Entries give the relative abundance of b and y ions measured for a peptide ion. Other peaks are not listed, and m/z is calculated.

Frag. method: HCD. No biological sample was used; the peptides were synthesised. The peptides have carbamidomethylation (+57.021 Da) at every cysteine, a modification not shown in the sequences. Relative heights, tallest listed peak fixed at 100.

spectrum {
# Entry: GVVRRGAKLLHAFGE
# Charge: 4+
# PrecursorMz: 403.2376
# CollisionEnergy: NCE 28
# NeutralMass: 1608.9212
(148.060 19) [y1],
(157.097 1) [b2],
(205.082 7) [y2],
(284.688 1) [b5 2+],
(313.198 1) [b6 2+],
(313.207 1) [b9 3+],
(348.717 1) [b7 2+],
(352.150 1) [y3],
(396.588 54) [b11 3+],
(412.267 1) [b4],
(412.764 4) [b8 2+],
(420.267 100) [b12 3+],
(469.289 36) [b13 3+],
(488.297 68) [b14 3+],
(525.848 2) [b10 2+],
(594.378 8) [b11 2+],
(629.896 9) [b12 2+],
(696.426 2) [b7]
}

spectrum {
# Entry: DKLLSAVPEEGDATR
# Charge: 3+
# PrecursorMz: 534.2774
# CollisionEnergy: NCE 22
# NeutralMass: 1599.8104
(175.119 1) [y1],
(244.129 1) [b2],
(276.167 1) [y2],
(314.687 1) [b6 2+],
(324.651 1) [y6 2+],
(347.204 1) [y3],
(357.213 1) [b3],
(364.221 3) [b7 2+],
(412.747 1) [b8 2+],
(437.699 100) [y8 2+],
(462.231 1) [y4],
(470.297 2) [b4],
(477.269 1) [b9 2+],
(487.233 3) [y9 2+],
(519.252 8) [y5],
(541.790 1) [b10 2+],
(557.329 1) [b5],
(566.267 1) [y11 2+],
(628.366 17) [b6],
(648.295 6) [y6],
(727.435 29) [b7],
(777.337 3) [y7],
(874.390 18) [y8],
(953.530 1) [b9]
}

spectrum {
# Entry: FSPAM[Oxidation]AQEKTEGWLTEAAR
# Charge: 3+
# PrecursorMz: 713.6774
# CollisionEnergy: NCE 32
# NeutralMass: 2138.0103
(175.119 100) [y1],
(235.108 45) [b2],
(317.193 19) [y3],
(446.236 32) [y4],
(547.283 88) [y5],
(631.330 18) [y11 2+],
(660.367 69) [y6],
(795.400 30) [y14 2+],
(846.447 18) [y7],
(868.917 31) [y15 2+],
(903.468 69) [y8],
(904.436 58) [y16 2+],
(952.962 42) [y17 2+],
(1032.511 35) [y9],
(1133.559 55) [y10],
(1261.654 24) [y11],
(1390.696 24) [y12]
}

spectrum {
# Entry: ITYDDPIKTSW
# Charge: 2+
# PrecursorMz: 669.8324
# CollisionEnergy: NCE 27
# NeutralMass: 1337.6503
(205.097 63) [y1],
(215.139 97) [b2],
(292.129 32) [y2],
(366.208 4) [y6 2+],
(378.202 2) [b3],
(393.177 10) [y3],
(423.721 4) [y7 2+],
(481.235 1) [y8 2+],
(493.229 15) [b4],
(521.272 40) [y4],
(524.271 2) [b9 2+],
(562.767 22) [y9 2+],
(567.787 4) [b10 2+],
(608.256 24) [b5],
(613.290 12) [y10 2+],
(634.356 7) [y5],
(705.309 6) [b6],
(731.409 100) [y6],
(818.393 9) [b7],
(846.436 39) [y7],
(946.488 5) [b8],
(961.463 44) [y8],
(1047.536 13) [b9],
(1124.526 82) [y9],
(1134.568 29) [b10],
(1225.573 31) [y10]
}

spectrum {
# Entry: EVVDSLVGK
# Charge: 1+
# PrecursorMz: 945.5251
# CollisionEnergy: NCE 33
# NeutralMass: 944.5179
(147.113 16) [y1],
(204.134 72) [y2],
(229.118 81) [b2],
(303.203 100) [y3],
(328.187 28) [b3],
(416.287 42) [y4],
(443.214 39) [b4],
(503.319 58) [y5],
(530.246 85) [b5],
(618.346 41) [y6],
(643.330 56) [b6],
(717.414 23) [y7],
(742.398 9) [b7],
(816.483 5) [y8]
}

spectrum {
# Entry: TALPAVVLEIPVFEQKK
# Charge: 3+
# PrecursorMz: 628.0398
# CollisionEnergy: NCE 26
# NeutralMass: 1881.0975
(147.113 4) [y1],
(173.092 55) [b2],
(275.208 1) [y2],
(286.176 22) [b3],
(340.192 1) [y5 2+],
(403.266 2) [y3],
(438.253 20) [y7 2+],
(494.795 3) [y8 2+],
(532.309 2) [y4],
(553.334 2) [b6],
(559.316 1) [y9 2+],
(615.858 3) [y10 2+],
(652.403 2) [b7],
(665.392 6) [y11 2+],
(679.377 4) [y5],
(714.927 8) [y12 2+],
(750.445 9) [y13 2+],
(778.446 3) [y6],
(798.972 100) [y14 2+],
(855.514 16) [y15 2+],
(875.499 28) [y7],
(891.032 1) [y16 2+],
(894.529 2) [b9],
(988.583 4) [y8],
(1117.625 6) [y9],
(1230.709 5) [y10],
(1329.778 3) [y11]
}

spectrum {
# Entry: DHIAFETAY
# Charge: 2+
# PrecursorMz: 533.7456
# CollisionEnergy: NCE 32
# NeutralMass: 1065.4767
(182.081 100) [y1],
(219.111 1) [b4 2+],
(253.093 35) [b2],
(253.118 22) [y2],
(354.166 1) [y3],
(357.166 2) [b6 2+],
(366.177 45) [b3],
(407.690 3) [b7 2+],
(437.214 48) [b4],
(584.283 35) [b5],
(713.325 36) [b6],
(814.373 20) [b7],
(885.410 8) [b8]
}

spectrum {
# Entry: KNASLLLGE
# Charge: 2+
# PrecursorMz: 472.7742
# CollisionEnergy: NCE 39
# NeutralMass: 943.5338
(148.060 84) [y1],
(205.082 100) [y2],
(243.145 9) [b2],
(314.182 6) [b3],
(318.166 7) [y3],
(401.214 6) [b4],
(514.298 33) [b5],
(627.382 38) [b6],
(740.466 3) [b7],
(797.488 1) [b8]
}